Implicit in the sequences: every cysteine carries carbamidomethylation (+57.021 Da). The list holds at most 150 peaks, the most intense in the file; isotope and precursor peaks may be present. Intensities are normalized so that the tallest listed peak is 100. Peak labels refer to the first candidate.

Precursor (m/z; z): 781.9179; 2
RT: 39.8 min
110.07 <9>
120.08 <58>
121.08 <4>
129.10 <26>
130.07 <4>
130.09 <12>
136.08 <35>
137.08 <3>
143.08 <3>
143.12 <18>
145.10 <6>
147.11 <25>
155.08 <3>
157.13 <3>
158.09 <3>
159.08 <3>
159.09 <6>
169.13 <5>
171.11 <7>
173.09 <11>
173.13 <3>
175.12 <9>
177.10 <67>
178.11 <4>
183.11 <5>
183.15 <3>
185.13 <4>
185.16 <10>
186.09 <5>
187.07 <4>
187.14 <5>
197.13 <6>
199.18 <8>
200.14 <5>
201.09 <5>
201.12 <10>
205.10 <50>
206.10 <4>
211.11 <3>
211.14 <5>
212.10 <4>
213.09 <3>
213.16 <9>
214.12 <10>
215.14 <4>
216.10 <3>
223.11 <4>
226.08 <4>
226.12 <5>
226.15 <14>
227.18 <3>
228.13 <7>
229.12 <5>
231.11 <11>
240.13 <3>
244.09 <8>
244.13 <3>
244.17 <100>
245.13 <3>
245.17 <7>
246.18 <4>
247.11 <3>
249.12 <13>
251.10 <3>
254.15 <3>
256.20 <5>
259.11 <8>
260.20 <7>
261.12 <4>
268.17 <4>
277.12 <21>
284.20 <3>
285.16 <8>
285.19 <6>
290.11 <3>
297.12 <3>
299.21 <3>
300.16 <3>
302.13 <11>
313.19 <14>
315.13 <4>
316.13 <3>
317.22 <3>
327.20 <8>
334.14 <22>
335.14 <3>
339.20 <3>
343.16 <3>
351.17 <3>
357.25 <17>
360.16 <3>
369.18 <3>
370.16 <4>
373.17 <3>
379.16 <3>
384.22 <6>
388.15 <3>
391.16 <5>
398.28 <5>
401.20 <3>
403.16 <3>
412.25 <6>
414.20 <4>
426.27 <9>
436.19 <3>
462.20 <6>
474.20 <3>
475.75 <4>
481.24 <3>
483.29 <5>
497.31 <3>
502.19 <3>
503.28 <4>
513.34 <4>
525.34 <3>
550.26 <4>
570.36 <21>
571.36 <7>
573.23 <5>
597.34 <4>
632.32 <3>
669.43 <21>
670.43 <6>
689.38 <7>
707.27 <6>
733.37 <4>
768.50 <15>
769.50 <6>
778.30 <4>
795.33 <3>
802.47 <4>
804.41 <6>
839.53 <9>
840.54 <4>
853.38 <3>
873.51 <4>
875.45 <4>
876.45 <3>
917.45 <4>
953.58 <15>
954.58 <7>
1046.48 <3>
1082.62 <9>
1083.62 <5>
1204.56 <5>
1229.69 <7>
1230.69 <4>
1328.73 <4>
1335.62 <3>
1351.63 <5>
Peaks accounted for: 147.11 y1, 244.17 y2, 357.25 y3, 513.34 y5, 570.36 y6, 669.43 y7, 768.50 y8, 1082.62 y11, 1229.69 y12, 205.10 b2, 334.14 b3, 795.33 b7, 129.10 y1-H2O, 130.09 y1-NH3, 226.15 y2-H2O, 778.30 b7-NH3, 177.10 a2, 158.09 internal AN-CO, 183.15 internal IP-CO, 185.16 internal VI-CO, 186.09 internal AN, 201.12 internal EV-CO, 211.11 internal EV-H2O, 211.14 internal IP, 213.16 internal VI, 214.12 internal VGG, 216.10 internal NE-CO, 226.08 internal NE-H2O, 229.12 internal EV, 244.09 internal NE, 249.12 internal FE-CO, 259.11 internal FE-H2O, 277.12 internal FE, 297.12 internal ANE-H2O, 313.19 internal VVGG, 315.13 internal ANE, 327.20 internal GGVI, 343.16 internal NEV, 414.20 internal ANEV, 462.20 internal EFAN, 120.08 immonium F, 121.08 immonium F isotope, 178.11 a2 isotope, 206.10 b2 isotope, 245.17 y2 isotope, 335.14 b3 isotope, 571.36 y6 isotope, 670.43 y7 isotope, 769.50 y8 isotope, 1083.62 y11 isotope, 1230.69 y12 isotope
First choice: GFEFANEVVGGVIPK - 99%
Mods: none
Monoisotopic mass: 1561.8140 Da
Precursor error: +4.6 ppm
Share of listed intensity explained: 58%
Observed mass: 1561.821 Da

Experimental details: Protease for the digest: trypsin. Precursors were fragmented using HCD; instrument: Q Exactive.